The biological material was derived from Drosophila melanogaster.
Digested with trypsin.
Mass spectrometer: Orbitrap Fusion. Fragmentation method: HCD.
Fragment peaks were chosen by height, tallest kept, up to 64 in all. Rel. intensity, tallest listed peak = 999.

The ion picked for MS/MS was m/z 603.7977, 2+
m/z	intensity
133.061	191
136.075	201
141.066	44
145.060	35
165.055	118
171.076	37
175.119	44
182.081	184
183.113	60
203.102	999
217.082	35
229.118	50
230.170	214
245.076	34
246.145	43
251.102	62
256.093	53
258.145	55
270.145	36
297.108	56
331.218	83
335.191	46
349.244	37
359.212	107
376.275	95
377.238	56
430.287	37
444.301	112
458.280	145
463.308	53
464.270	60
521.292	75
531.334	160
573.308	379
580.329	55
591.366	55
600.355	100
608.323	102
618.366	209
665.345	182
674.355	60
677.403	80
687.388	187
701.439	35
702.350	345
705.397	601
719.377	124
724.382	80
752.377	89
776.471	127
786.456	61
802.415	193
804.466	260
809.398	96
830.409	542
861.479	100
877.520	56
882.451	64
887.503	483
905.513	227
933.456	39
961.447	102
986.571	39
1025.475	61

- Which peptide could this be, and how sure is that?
  #1 (tmt)-EVDEQMLN [secure, 99%]

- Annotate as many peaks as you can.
  133.061 [y1]; 229.118 [y2-NH3]; 230.170 [whole tag]; 246.145 [y2]; 331.218 [a1]; 359.212 [b1]; 430.287 [a2]; 458.280 [b2]; 573.308 [b3]; 674.355 [a4]; 702.350 [b4]; 802.415 [a5]; 830.409 [b5]; 933.456 [a6]; 961.447 [b6]

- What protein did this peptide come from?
  Tubulin beta-1 chain (betaTub56D, Q24560), residues 325 to 332 (shared; other genes: 2).

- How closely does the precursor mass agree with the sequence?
  Calculated m/z: 603.7973; error: +0.6 ppm.